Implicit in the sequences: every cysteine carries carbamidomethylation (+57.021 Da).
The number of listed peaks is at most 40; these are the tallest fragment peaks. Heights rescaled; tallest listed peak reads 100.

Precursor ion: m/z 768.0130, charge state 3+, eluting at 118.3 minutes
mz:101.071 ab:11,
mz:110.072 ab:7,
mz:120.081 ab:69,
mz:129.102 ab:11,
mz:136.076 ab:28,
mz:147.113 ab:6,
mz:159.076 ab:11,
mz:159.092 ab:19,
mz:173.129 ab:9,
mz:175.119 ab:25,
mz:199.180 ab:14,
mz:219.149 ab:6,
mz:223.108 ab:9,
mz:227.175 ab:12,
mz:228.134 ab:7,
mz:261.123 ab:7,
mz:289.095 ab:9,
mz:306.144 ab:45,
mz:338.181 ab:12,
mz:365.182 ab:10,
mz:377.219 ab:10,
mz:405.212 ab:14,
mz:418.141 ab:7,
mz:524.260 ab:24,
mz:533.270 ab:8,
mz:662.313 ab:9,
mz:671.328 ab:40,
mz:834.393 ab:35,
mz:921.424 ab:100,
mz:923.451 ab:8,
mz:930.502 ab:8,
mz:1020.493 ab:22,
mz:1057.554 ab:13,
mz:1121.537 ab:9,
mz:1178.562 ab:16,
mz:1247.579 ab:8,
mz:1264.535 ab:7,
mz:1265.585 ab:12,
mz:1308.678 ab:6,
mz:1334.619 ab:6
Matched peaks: [(175.119, "y1"), (338.181, "y2"), (524.260, "y3"), (671.328, "y4"), (834.393, "y5"), (921.424, "y6"), (1020.493, "y7"), (1121.537, "y8"), (1178.562, "y9"), (1265.585, "y10"), (159.076, "b2"), (306.144, "b3"), (405.212, "b4"), (533.270, "b5"), (662.313, "b6"), (1247.579, "y10-H2O"), (1334.619, "y11-H2O"), (1264.535, "b12-H2O"), (377.219, "a4"), (228.134, "VQ internal"), (289.095, "CQ internal"), (418.141, "QEC internal"), (101.071, "Q immonium"), (120.081, "F immonium"), (136.076, "Y immonium"), (159.092, "W immonium")]
What it could be:
#1 TGFVQECQSSGTVSYFWYR (firm)
Elemental formula: C104H144N26O32S
Matched intensity: 82%
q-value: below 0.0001
Order not shown by the fragments: T1-G2, C7-S9

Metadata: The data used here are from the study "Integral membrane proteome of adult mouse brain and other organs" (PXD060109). The sample was sourced from Mus musculus. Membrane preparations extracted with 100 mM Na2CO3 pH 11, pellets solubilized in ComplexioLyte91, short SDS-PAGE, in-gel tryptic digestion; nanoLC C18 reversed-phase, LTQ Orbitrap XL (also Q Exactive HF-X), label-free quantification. The protease used was trypsin.